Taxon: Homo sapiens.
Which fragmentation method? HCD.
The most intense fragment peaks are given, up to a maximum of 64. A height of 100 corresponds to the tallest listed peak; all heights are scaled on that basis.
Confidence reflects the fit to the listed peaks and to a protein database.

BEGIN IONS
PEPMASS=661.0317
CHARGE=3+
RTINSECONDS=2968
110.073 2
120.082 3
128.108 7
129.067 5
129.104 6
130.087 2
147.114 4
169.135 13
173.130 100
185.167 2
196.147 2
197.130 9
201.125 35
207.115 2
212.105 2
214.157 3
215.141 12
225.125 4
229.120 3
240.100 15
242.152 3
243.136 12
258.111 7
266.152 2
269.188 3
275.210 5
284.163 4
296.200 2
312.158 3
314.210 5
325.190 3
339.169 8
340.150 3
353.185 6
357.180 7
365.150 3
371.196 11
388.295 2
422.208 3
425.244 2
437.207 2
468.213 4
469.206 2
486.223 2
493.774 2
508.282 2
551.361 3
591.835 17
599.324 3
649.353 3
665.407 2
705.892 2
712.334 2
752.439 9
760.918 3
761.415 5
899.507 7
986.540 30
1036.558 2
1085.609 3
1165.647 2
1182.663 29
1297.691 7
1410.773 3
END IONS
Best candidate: SIIEQLDPVSFSNYLKK, secure
Elemental formula: C91H145N21O28
Calculated mass: 1980.0568 Da
Protein: Protein MEMO1 (MEMO1, Q9Y316)
Measured neutral mass: 1980.073 Da
Peak annotations: y(1) at 147.114; y(2) at 275.210; y(3) at 388.295; y(4) at 551.361; y(5) at 665.407; y(6) at 752.439; y(7) at 899.507; y(8) at 986.540; y(8)++ at 493.774; y(9) at 1085.609; y(10) at 1182.663; y(10)++ at 591.835; y(11) at 1297.691; y(11)++ at 649.353; y(12) at 1410.773; y(12)++ at 705.892; b(2) at 201.125; b(3) at 314.210; y(1)-H2O at 129.104; y(1)-NH3 at 130.087; y(13)-H2O++ at 760.918; y(13)-NH3++ at 761.415; b(3)-H2O at 296.200; b(4)-H2O at 425.244; a(2) at 173.130; PV-CO internal at 169.135; PV internal at 197.130; QL-CO internal at 214.157; IE-CO internal at 215.141; IE-H2O internal at 225.125; LD internal at 229.120; EQ-H2O internal at 240.100; QL internal at 242.152; IE internal at 243.136; EQ internal at 258.111; PVS-H2O internal at 266.152; PVS internal at 284.163; DPV internal at 312.158; IEQ-H2O internal at 353.185; QLD internal at 357.180; SNY internal at 365.150; IEQ internal at 371.196; EQLD internal at 486.223; immonium F at 120.082